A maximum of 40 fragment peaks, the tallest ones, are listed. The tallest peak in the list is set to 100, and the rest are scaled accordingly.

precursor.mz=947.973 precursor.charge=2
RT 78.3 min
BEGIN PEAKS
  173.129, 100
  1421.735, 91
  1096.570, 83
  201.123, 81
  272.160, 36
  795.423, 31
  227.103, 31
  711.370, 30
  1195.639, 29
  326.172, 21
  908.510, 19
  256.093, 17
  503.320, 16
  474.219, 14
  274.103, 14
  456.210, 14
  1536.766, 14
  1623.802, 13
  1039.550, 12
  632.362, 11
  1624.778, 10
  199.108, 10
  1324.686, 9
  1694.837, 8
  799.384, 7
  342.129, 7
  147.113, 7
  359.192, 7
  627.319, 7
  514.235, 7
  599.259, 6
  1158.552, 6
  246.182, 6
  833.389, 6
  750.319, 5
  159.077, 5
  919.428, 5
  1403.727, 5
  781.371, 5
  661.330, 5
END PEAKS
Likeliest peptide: SIASDPEVGMIYEGTVVK
Conf.: 99%
PTMs: none
Calculated mass: 1893.9394 Da
Intensity explained: 95%
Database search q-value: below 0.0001
Source protein: Polyribonucleotide nucleotidyltransferase (pnp, A0A9W6GSX5)
Precursor neutral mass: 1893.931 Da
Stretches of unproven order: S1-I2, G14-V16
Assigned peaks:
173.129: a2
1421.735: y13
1096.570: y10
201.123: b2
272.160: b3
795.423: y7
227.103: internal-PE
711.370: y13++
1195.639: y11
326.172: internal-PEV
908.510: y8
256.093: internal-ASD-H2O
503.320: y5
474.219: b5
274.103: internal-ASD
456.210: b5-H2O
1536.766: y14
1623.802: y15
1039.550: y9
632.362: y6
199.108: internal-PE-CO
1324.686: y12
1694.837: y16
799.384: b8
342.129: internal-DPE
147.113: y1
359.192: b4
627.319: internal-PEVGMI
514.235: internal-PEVGM
246.182: y2
159.077: internal-AS
1403.727: y13-H2O
781.371: b8-H2O

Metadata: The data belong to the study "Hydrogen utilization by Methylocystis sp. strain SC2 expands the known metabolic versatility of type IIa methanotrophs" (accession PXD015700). The sample was taken from Methylocystis hydrogenophila. Experimental condition: strain: SC2; material: cells. Protease: trypsin. What were the spectra measured on? Q Exactive.